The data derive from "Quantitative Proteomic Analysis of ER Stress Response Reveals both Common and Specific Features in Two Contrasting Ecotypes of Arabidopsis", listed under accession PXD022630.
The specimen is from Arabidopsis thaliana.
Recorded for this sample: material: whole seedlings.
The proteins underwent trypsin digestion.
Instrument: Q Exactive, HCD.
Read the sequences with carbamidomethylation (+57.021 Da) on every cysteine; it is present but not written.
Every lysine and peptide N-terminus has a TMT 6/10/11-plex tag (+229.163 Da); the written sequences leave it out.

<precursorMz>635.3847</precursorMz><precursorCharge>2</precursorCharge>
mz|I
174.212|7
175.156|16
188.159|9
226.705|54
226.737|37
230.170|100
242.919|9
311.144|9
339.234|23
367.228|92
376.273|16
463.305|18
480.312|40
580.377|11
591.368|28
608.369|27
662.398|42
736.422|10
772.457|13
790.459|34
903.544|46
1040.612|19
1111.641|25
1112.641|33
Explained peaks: {"y1 +K": 376.27, "y2 +S": 463.31, "y4 +GA": 591.37, "y5 +A": 662.40, "y6 +Q": 790.46, "y7 +I": 903.54, "b1 +H": 367.23, "b2 +I": 480.31, "b3 +Q": 608.37, "b5 +AG": 736.42, "y6-H2O": 772.46, "a1": 339.23, "a3": 580.38, "whole tag": 230.17}
Peptide: HIQAGASK
Certainty: confident
PTMs: only the fixed ones | Molecular formula: C50[13C]8H98N14[15N]2O15 | Theoretical neutral mass: 1268.7607 Da | Mass error: -4.6 ppm | Share of listed intensity explained: 70% | Bonds covered: 7 of 7 | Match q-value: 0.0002 | Precursor neutral mass: 1268.755 Da